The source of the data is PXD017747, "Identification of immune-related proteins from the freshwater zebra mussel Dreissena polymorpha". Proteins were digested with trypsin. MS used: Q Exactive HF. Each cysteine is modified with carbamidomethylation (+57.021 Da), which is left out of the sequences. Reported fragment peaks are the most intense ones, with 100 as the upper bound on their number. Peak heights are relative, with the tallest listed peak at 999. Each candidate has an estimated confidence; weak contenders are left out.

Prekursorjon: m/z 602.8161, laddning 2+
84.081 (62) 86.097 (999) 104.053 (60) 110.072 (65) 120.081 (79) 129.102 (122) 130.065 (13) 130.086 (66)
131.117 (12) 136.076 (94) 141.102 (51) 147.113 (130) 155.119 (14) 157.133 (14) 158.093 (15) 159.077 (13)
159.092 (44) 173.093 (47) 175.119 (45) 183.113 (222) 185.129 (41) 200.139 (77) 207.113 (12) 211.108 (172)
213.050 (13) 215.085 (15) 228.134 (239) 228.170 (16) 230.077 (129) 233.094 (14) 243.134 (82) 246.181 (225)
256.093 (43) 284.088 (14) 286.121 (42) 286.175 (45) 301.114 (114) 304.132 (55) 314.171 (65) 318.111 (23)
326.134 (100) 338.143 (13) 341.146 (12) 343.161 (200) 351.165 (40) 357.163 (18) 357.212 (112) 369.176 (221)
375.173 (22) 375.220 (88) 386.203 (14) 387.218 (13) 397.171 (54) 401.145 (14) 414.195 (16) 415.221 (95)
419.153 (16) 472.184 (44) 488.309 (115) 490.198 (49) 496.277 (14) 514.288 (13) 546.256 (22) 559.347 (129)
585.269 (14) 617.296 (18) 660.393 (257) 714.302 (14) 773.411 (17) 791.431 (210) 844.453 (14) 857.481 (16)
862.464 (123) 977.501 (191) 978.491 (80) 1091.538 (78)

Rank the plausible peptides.
* LNDAMTALEVK	almost certain, 99%

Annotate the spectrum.
86.10	Imm-L/I
660.39	y6
228.13	b2
246.18	y2
791.43	y7
343.16	b3
977.50	y9
211.11	b2-NH3
147.11	y1
559.35	y5
230.08	int(ND)
862.46	y8
129.10	y1-H2O
488.31	y4
301.11	int(NDA)
357.21	y3-H2O
326.13	b3-NH3
415.22	int(TALE)
375.22	y3
243.13	int(LE)
1091.54	y10
200.14	a2
130.09	y1-NH3
314.17	int(ALE)
84.08	Imm-K-NH3
104.05	Imm-M
304.13	int(AMT)
397.17	b4-NH3
173.09	int(TA)
286.18	int(TAL)
286.12	int(AMT-H2O)
185.13	int(AL)
318.11	int(DAM)
773.41	y7-H2O
228.17	y2-H2O
414.20	b4
215.09	int(MT-H2O)
844.45	y8-H2O
157.13	int(AL-CO)
233.09	int(MT)
386.20	a4
387.22	y7-H2O^2

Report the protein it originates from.
C1q domain-containing protein (DPMN_085400, A0A9D3YCC4), residues 72 to 82; the same sequence is also encoded elsewhere (other genes: 4).

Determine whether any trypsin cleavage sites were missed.
None present.